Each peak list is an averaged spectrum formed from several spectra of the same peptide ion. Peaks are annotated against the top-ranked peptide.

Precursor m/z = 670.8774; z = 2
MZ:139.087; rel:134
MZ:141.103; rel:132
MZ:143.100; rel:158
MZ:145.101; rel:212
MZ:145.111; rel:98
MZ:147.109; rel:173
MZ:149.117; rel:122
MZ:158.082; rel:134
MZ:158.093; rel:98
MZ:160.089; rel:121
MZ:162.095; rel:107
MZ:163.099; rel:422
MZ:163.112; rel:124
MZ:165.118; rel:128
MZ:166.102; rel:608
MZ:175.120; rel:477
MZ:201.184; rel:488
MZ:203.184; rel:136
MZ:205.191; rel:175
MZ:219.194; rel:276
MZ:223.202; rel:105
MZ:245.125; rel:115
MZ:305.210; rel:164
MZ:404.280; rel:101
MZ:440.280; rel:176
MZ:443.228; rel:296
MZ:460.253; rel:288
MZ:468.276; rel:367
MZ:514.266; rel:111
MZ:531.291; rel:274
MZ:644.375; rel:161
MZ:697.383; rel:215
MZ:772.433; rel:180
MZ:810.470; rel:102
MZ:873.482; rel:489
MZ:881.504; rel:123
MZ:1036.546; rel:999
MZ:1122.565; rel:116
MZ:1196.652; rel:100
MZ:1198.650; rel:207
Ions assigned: y1-NH3 = 158.093, y1 = 175.120, y2-NH3 = 245.125, whole tag = 305.210, a1 = 440.280, y4-NH3 = 443.228, y4 = 460.253, b1 = 468.276, y5-NH3 = 514.266, y5 = 531.291, y6 = 644.375, b3 = 697.383, y7 = 772.433, b4 = 810.470, y8 = 873.482, b5 = 881.504
Candidate sequences: {"[iTRAQ8plex]-YTQIAPTSR": "very strong"}
PTMs: an iTRAQ 8-plex tag on the N-terminus | Elemental formula: C52[13C]7H97N16[15N]O18 | Calculated monoisotopic mass: 1339.7403 Da | Bond coverage: 6 of 8 | Protein: Trehalose-6-phosphate synthase (otsA, P31677) | Location: 293-301 | Species: Escherichia coli | Order not fixed by the main ion series: P6-S8

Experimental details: Organism of origin: Escherichia coli. The data were collected using HCD fragmentation.